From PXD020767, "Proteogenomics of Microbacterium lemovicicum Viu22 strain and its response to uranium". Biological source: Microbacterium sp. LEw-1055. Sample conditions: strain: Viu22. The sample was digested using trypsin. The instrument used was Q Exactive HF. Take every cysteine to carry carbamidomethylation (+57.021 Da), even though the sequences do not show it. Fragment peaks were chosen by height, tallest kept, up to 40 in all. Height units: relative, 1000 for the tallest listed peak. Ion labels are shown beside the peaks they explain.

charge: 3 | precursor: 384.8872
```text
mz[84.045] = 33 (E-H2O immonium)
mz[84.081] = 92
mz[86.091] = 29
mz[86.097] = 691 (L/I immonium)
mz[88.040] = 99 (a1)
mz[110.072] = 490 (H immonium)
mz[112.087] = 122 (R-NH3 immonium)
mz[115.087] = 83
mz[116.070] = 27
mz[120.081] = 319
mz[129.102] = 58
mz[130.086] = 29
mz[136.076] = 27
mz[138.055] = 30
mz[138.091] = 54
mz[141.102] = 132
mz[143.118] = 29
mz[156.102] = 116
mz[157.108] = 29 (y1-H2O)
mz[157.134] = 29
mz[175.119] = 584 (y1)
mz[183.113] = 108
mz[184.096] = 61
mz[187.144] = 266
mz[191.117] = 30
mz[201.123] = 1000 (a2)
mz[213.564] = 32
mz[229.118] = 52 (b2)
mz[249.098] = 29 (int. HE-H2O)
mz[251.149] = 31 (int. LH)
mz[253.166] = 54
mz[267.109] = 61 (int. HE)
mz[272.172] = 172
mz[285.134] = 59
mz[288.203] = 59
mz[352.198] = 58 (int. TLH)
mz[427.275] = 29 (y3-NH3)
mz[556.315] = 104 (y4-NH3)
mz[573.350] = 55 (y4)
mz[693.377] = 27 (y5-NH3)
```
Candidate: DLTLHELRR
Match probability: 85%
Calculated mass: 1151.6411 Da; Bonds covered: 3 of 8; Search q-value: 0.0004; Precursor neutral mass: 1151.640 Da; Residues the ladder does not order: D1-L2, T3-H5, E6-R8